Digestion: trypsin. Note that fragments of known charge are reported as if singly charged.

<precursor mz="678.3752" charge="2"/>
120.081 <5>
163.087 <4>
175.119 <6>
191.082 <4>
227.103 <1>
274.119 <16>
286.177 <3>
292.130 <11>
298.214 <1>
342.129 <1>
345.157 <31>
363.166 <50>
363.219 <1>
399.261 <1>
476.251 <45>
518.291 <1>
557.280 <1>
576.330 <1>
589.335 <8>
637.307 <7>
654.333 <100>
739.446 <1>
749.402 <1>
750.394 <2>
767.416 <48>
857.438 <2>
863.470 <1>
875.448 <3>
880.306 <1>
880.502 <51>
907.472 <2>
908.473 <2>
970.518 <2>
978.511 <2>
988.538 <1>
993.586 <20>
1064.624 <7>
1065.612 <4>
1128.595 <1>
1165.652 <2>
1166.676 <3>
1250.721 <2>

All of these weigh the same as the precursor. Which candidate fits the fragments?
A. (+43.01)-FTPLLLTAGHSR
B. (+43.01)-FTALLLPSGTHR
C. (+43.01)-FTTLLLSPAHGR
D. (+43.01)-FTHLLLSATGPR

Answer: B
The number of matched b and y ions is 5 for A, 12 for B, 5 for C and 5 for D.

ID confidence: 90%
Fragment matches: y6 (654.333), y8 (880.502), b3 (363.166), y7 (767.416), b4 (476.251), b3-H2O (345.157), y9 (993.586), b2-H2O (274.119), b2 (292.130), b5 (589.335), y10 (1064.624), y6-NH3 (637.307), y1 (175.119), immonium F (120.081), a1 (163.087), b1 (191.082), int. TAL (286.177), y7-NH3 (750.394), y5 (557.280), y8-NH3 (863.470), int. TALL (399.261), int. ALL (298.214), y7-H2O (749.402)